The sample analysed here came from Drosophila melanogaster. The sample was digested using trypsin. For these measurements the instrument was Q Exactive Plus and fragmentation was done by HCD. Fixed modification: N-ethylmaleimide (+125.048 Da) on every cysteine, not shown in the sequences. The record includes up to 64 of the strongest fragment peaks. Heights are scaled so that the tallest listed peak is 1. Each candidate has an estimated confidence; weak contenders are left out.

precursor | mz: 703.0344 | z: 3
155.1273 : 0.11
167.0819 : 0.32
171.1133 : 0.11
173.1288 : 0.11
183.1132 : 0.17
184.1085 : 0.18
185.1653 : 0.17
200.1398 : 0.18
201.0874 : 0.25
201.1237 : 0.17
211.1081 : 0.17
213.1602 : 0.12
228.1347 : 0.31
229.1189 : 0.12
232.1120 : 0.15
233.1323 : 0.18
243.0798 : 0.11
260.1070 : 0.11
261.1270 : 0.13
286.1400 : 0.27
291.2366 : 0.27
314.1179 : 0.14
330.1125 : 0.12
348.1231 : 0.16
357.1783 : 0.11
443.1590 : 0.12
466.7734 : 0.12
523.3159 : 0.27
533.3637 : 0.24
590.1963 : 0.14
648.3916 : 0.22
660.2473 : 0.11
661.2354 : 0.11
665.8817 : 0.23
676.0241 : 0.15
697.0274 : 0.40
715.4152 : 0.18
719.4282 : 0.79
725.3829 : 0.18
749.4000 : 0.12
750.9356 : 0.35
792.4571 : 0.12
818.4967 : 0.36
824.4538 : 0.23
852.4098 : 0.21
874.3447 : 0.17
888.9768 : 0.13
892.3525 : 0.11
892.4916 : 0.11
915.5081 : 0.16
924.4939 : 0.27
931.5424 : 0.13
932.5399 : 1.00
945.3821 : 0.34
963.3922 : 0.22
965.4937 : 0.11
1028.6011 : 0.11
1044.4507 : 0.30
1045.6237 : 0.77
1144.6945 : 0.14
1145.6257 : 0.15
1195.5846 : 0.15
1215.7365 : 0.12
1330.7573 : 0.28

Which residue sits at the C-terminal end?
Lysine [K].

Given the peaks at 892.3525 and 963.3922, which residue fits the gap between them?
They sit 71.0397 apart, and that matches alanine (A) (residue mass 71.0371).

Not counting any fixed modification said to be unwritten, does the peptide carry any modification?
Yes (oxidation on M5, a heavy SILAC label on K18 and a heavy SILAC label on K19).

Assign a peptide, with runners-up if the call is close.
QMAEM[Oxidation]AVDAVLNVADIEK[Label:13C(6)15N(2)]K[Label:13C(6)15N(2)]
Match probability: 99%

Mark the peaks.
932.5399 [y8], 719.4282 [y6], 1045.6237 [y9], 697.0274 [prec-H2O+++], 818.4967 [y7], 750.9356 [y14++], 945.3821 [b9-H2O], 228.1347 [int(LN)], 1044.4507 [b10-H2O], 1330.7573 [y12], 924.4939 [y17++], 291.2366 [y2], 523.3159 [y9++], 286.1400 [int(AVD)], 201.0874 [int(AE)], 533.3637 [y4], 665.8817 [y12++], 824.4538 [y15++], 648.3916 [y5], 963.3922 [b9], 715.4152 [y13++], 200.1398 [int(LN-CO)], 201.1237 [int(DI-CO)], 874.3447 [b8-H2O], 185.1653 [int(VL-CO)], 348.1231 [int(AEM[Oxidation])], 915.5081 [y8-NH3], 232.1120 [a2], 590.1963 [b5-NH3], 1144.6945 [y10], 314.1179 [b3-NH3], 888.9768 [y16++], 443.1590 [b4-NH3], 466.7734 [y8++], 330.1125 [int(AEM[Oxidation]-H2O)], 1215.7365 [y11], 229.1189 [int(DI)], 213.1602 [int(VL)], 792.4571 [y15-CH4SO++], 660.2473 [b6-H2O], 892.4916 [y17-CH4SO++], 892.3525 [b8], 171.1133 [int(AV)], 155.1273 [y1], 1028.6011 [y9-NH3], 243.0798 [b2-NH3], 260.1070 [b2], 661.2354 [b6-NH3], 357.1783 [int(AVDA)]

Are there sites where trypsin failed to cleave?
Count: 0.

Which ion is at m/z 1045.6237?
The annotation at m/z 1045.6237 is y9, which stands for the last 9 residues (LNVADIEKK), charge 1+.

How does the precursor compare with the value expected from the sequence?
Referenced to the computed m/z of 703.0297, the error is +6.7 ppm.